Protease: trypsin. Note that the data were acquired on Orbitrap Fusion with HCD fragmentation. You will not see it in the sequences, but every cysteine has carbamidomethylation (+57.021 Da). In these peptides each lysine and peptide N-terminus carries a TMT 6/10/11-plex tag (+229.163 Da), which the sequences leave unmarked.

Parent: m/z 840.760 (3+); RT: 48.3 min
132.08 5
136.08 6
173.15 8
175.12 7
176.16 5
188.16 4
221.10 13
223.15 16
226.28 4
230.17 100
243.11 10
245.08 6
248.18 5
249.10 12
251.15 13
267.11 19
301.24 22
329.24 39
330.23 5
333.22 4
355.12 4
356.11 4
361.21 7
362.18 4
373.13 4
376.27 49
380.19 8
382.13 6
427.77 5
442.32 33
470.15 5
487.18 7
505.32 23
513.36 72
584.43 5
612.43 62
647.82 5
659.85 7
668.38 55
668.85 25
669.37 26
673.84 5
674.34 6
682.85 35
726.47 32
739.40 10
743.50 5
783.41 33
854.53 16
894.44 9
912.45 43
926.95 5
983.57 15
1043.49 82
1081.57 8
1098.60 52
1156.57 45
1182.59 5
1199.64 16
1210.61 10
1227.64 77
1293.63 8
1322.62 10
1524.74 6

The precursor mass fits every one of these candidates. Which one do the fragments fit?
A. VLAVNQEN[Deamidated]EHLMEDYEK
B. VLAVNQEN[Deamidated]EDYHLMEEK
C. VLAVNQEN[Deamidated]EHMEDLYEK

VLAVNQEN[Deamidated]EHLMEDYEK, option A.

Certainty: 99%
Fragment matches:
- 230.17: cleaved tag
- 1043.49: y6
- 1227.64: b9
- 513.36: b3
- 612.43: b4
- 668.38: y3
- 1098.60: b8
- 376.27: y1
- 1156.57: y7
- 912.45: y5
- 329.24: b1
- 682.85: b10(2+)
- 442.32: b2
- 783.41: y4
- 726.47: b5
- 505.32: y2
- 301.24: a1
- 267.11: internal EH
- 854.53: b6
- 1199.64: a9
- 223.15: internal HL-CO
- 983.57: b7
- 251.15: internal HL
- 249.10: internal EH-H2O
- 739.40: b11(2+)
- 243.11: internal NQ
- 1210.61: b9-NH3
- 894.44: y5-H2O
- 1293.63: y8
- 380.19: internal EHL
- 1081.57: b8-NH3
- 487.18: internal NQEN[Deamidated]
- 382.13: internal N[Deamidated]EH
- 136.08: imm. Y
- 674.34: b10-NH3(2+)
- 245.08: internal EN[Deamidated]
- 673.84: b10-H2O(2+)
- 926.95: b14(2+)
- 584.43: a4
- 355.12: internal QEN[Deamidated]-H2O
- 362.18: internal EHL-H2O
- 373.13: internal QEN[Deamidated]